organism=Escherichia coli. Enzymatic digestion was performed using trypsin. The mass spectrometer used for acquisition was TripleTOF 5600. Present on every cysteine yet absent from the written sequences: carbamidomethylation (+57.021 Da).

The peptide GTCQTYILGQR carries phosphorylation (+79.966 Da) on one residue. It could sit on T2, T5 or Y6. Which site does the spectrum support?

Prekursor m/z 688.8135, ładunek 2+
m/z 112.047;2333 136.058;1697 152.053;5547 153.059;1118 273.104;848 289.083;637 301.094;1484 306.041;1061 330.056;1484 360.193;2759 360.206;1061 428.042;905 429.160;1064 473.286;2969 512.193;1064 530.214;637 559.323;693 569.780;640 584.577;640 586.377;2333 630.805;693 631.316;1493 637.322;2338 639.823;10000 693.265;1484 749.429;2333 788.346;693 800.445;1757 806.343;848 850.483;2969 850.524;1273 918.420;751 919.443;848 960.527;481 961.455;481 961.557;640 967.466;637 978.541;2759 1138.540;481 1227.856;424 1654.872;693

The site is T2, and the peptide is written GT(ph)CQTYILGQR. The signal assigned to y9^2+ at 569.780, y7 at 850.483 and y8 at 978.541 is compatible with T2 and not with T5. The assignment to T2 agrees with y6 at 749.429, y7 at 850.483 and y8 at 978.541, while the assignment to Y6 does not.

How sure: 99%
Ions assigned: y3 (360.193), y4 (473.286), y5 (586.377), y6 (749.429), y7 (850.483), y8 (978.541), y9^2+ (569.780), y8-H2O (960.527), b3-H3PO4 (301.094), b4-H3PO4 (429.160), b6-H3PO4 (693.265), b7-H3PO4 (806.343), b8-H3PO4 (919.443), p-H3PO4^2+ (639.823)